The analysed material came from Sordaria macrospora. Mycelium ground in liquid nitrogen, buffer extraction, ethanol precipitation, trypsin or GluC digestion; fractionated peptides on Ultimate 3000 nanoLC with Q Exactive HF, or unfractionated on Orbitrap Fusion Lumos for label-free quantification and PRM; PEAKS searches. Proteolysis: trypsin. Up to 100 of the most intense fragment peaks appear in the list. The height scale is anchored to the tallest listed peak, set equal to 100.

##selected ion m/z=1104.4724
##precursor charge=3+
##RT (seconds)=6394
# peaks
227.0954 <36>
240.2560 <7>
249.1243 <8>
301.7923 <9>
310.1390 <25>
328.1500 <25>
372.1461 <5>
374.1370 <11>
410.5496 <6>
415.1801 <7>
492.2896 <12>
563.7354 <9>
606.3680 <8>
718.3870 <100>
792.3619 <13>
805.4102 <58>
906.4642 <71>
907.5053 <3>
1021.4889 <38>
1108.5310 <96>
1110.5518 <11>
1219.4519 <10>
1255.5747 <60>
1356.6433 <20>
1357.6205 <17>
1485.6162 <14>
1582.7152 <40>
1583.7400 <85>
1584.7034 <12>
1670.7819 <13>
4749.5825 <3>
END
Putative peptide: DDPEM[Oxidation]AGTEWAFEFSPETFSDTSPEFAVR (90%)
Mods: oxidation on M5
Monoisotopic mass: 3310.3925 Da
Protein's organism: Sordaria macrospora
Residues whose order the peaks leave open: D1-A11, F12-S15, P16-E17, P24-E25, F26-R29
Matched peaks:
492.2896 → y4
718.3870 → y6
805.4102 → y7
906.4642 → y8
1021.4889 → y9
1108.5310 → y10
1255.5747 → y11
1356.6433 → y12
1582.7152 → y14
1219.4519 → b11
249.1243 → internal TF
310.1390 → internal PET-H2O
328.1500 → internal PET
374.1370 → internal PEM[Oxidation]
415.1801 → internal SPET